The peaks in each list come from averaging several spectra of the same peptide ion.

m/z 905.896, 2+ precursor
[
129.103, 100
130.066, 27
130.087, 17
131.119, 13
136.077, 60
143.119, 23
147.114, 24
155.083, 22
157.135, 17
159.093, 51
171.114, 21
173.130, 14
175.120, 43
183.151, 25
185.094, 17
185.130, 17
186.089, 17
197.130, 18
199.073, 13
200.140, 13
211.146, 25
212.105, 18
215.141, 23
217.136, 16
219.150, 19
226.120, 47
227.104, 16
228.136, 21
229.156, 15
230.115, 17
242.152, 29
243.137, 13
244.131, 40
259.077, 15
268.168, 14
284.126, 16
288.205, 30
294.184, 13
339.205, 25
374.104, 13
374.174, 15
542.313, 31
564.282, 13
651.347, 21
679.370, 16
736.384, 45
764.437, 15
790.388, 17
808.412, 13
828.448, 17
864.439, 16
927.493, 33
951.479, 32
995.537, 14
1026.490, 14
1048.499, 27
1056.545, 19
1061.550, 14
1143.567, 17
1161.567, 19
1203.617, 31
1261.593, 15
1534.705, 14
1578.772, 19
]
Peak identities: 175.12 y1 +R; 288.21 y2 +L; 651.35 y5 +FTD; 764.44 y6 +L; 927.49 y7 +Y; 1056.55 y8 +E; 1203.62 y9 +F; 1534.71 y12 +DSE; 259.08 b2-H2O; 374.10 b3-H2O; 136.08 Imm-Y
Possible sequences:
#1 EM[Oxidation]DSEFEYLFTDLR [favoured, 80%]
#2 EM[Oxidation]DSEFEYIFTDLR [outside chance, 15%]

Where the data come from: Sample species: Escherichia coli. Spectra were acquired by HCD fragmentation.